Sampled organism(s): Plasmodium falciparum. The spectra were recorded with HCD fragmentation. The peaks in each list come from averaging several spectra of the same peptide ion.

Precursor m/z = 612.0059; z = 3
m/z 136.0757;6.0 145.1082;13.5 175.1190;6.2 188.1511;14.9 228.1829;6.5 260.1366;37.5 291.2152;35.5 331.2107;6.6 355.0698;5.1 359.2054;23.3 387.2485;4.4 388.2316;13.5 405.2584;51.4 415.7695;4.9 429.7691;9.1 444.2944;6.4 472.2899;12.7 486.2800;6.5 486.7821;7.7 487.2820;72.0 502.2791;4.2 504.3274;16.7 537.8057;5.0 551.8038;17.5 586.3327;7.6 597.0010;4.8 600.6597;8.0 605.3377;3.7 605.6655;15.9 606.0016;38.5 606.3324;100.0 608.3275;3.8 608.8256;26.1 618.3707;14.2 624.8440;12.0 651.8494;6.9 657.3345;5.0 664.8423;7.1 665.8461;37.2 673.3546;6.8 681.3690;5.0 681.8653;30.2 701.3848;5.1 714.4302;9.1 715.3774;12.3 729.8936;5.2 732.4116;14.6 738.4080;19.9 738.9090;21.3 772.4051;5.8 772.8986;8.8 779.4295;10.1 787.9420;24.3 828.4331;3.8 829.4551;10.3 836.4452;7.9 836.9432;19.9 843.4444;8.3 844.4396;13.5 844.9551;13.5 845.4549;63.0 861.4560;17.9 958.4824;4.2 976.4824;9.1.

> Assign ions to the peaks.
291.2152: y1 | 405.2584: y2 | 504.3274: y3 | 618.3707: y4 | 732.4116: y5 | 861.4560: y6 | 976.4824: y7 | 624.8440: y8++ | 681.8653: y9++ | 738.4080: y10++ | 787.9420: y11++ | 260.1366: b1 | 359.2054: b2 | 472.2899: b3 | 586.3327: b4 | 429.7691: b5++ | 487.2820: b6++ | 551.8038: b7++ | 608.8256: b8++ | 665.8461: b9++ | 715.3774: b10++ | 772.4051: b11++ | 387.2485: y2-H2O | 388.2316: y2-NH3 | 843.4444: y6-H2O | 673.3546: y9-NH3++ | 729.8936: y10-NH3++ | 779.4295: y11-NH3++ | 657.3345: b9-NH3++ | 331.2107: a2 | 444.2944: a3 | 606.0016: precursor-H2O+++ | 606.3324: precursor-NH3+++ | 502.2791: NK(+144.10)D internal | 145.1082: whole tag | 738.9090: y10++ isotope | 772.8986: b11++ isotope

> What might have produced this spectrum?
1. (+144.10)-DVINK(+144.10)DENNVNK(+144.10) (confident)

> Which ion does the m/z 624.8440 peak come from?
The peak at m/z 624.8440 is the ion y8++, which here means the last 8 residues (KDENNVNK), charge 2+.

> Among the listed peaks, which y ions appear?
y1, y2, y3, y4, y5, y6, y7, y8, y9, y10 and y11.

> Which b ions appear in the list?
b1, b2, b3, b4, b5, b6, b7, b8, b9, b10 and b11.